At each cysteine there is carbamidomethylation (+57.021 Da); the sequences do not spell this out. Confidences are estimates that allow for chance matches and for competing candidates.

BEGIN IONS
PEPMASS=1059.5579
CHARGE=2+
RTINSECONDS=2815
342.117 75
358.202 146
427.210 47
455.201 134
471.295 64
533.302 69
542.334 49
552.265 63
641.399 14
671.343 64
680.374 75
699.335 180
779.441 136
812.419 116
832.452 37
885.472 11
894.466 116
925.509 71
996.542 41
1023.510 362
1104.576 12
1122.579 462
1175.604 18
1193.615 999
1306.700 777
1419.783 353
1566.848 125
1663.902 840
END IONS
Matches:
* (pyro)-QTELPFLLAVEDVFSITGR 0.99
PTMs: cyclisation to pyroglutamate on the N-terminus; Molecular formula: C98H152N22O30; Error: -1.5 ppm; Explained intensity: 92%; Cleavages seen: 11 of 18; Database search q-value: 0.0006; Order not fixed by the main ion series: Q1-L4, S15-R19
Explained peaks: 1193.615 -> y11 | 1663.902 -> y15 | 1306.700 -> y12 | 1122.579 -> y10 | 1023.510 -> y9 | 1419.783 -> y13 | 699.335 -> b6 | 779.441 -> y7 | 1566.848 -> y14 | 894.466 -> y8 | 812.419 -> b7 | 680.374 -> y6 | 925.509 -> b8 | 533.302 -> y5 | 671.343 -> a6 | 471.295 -> internal LPFL | 552.265 -> b5 | 542.334 -> internal PFLLA | 996.542 -> b9 | 832.452 -> y15++ | 1175.604 -> y11-H2O | 641.399 -> internal PFLLAV | 1104.576 -> y10-H2O

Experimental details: The sample is from Arabidopsis thaliana. The sample: material: rosette leaf, StrepTactin affinity eluate. Enzyme used for proteolysis: trypsin. Recorded on Q Exactive.